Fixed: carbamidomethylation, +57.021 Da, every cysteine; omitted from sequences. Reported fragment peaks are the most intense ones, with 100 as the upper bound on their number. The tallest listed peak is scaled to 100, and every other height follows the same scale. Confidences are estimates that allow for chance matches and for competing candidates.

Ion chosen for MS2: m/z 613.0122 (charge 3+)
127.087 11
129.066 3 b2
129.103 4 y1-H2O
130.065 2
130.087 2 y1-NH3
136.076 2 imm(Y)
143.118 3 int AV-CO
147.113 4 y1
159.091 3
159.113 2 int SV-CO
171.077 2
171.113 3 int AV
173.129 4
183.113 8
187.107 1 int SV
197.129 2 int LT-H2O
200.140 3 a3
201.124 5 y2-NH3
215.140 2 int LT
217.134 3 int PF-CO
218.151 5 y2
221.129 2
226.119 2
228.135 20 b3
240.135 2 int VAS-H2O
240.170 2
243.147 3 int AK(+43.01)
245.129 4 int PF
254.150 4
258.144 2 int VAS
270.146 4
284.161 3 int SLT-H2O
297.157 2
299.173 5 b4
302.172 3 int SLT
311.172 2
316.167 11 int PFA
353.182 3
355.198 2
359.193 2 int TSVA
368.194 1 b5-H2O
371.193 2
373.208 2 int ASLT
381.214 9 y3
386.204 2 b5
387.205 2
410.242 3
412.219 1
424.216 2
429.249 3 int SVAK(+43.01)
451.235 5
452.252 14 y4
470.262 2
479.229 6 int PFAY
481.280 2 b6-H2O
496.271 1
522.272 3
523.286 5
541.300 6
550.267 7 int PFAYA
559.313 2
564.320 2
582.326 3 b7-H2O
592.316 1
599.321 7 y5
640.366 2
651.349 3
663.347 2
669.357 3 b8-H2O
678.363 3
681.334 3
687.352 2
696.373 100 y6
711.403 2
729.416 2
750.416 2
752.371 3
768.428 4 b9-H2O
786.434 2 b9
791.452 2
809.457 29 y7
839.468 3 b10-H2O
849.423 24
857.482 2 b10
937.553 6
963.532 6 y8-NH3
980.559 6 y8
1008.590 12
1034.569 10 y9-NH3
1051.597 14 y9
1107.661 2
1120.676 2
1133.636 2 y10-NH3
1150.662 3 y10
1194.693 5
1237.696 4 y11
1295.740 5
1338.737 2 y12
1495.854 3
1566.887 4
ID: GAVASLTSVAK(+43.01)LPFAYAK
Estimated confidence: strong
Mods: carbamylation on K11
Formula: C85H137N21O24
Share of listed intensity explained: 66%
Order taken from the database: G1-A2

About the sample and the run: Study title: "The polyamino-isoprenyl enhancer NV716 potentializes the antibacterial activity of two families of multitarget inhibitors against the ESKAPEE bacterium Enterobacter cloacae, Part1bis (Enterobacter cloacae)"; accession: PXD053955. Source organism: Enterobacter cloacae. Conditions of this sample: strain: ATCC 23355; material: cell lysate; extract: streptavidin enrichment of click-labelled proteins. Cleaved with trypsin. These spectra were measured on Q Exactive Plus. The software merged each recognised isotope cluster into one peak at charge 1.